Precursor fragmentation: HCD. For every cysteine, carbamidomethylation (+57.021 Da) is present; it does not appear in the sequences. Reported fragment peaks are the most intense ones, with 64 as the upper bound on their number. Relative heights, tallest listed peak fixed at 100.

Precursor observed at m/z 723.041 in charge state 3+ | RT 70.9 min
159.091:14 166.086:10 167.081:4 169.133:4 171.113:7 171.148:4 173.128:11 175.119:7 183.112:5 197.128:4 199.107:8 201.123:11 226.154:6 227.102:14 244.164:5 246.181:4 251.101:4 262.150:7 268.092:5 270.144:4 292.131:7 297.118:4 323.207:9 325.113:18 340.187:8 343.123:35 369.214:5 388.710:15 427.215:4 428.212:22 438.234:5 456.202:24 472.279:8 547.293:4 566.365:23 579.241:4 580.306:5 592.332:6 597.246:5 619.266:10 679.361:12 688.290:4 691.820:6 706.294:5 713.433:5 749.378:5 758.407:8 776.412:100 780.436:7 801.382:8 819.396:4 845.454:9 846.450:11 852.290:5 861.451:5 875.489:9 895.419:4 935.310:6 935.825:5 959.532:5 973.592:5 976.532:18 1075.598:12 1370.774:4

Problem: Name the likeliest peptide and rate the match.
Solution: [Gln->pyro-Glu]-QSSGLYSLSSVVTVPSSSLGTK [secure, 99%]

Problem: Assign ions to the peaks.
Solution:
592.332,y6
679.361,y7
340.187,y7++
776.412,y8
388.710,y8++
875.489,y9
976.532,y10
1075.598,y11
343.123,b4
456.202,b5
619.266,b6
706.294,b7
819.396,b8
201.123,y4-NH3++
758.407,y8-H2O
268.092,b3-H2O
325.113,b4-H2O
688.290,b7-H2O
801.382,b8-H2O
428.212,a5
169.133,VP-CO internal
171.113,GL internal
197.128,VP internal
251.101,YS internal